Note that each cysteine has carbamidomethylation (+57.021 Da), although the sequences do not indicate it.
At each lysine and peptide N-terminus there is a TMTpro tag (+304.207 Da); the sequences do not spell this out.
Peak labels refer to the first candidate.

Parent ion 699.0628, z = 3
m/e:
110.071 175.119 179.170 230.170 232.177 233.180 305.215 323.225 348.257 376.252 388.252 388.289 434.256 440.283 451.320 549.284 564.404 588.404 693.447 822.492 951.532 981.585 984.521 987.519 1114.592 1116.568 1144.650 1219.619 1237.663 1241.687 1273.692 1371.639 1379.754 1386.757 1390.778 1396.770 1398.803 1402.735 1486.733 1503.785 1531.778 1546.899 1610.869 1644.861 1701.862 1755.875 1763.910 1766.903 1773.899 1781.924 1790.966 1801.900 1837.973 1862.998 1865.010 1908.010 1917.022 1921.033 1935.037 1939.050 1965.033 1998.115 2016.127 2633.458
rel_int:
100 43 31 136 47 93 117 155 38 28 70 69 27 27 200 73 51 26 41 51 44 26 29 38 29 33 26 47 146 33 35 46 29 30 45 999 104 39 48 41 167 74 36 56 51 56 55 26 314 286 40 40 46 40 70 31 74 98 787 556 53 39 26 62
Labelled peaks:
* 451.320 = y1
* 1531.778 = b7
* 305.215 = tag ion
* 1546.899 = y7
* 549.284 = b2
* 1644.861 = b8
* 564.404 = y2
* 822.492 = y4
* 951.532 = y5
* 1503.785 = a7
* 693.447 = y3
* 1402.735 = b6
* 1273.692 = b5
* 1114.592 = y6
* 434.256 = b1
* 1144.650 = b4
* 981.585 = b3
Putative IDs:
#1 EDKYEEEIK: 0.90
Mods: only the fixed ones
Molecular formula: C75[13C]21H154N14[15N]6O30
Mass error: -0.0 ppm
Neutral mass: 2094.167 Da

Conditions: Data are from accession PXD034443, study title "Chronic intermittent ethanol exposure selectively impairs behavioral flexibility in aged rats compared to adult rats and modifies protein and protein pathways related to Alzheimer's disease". Organism of origin: Rattus norvegicus. The protein sample was treated with trypsin for digestion. Run on Q Exactive HF.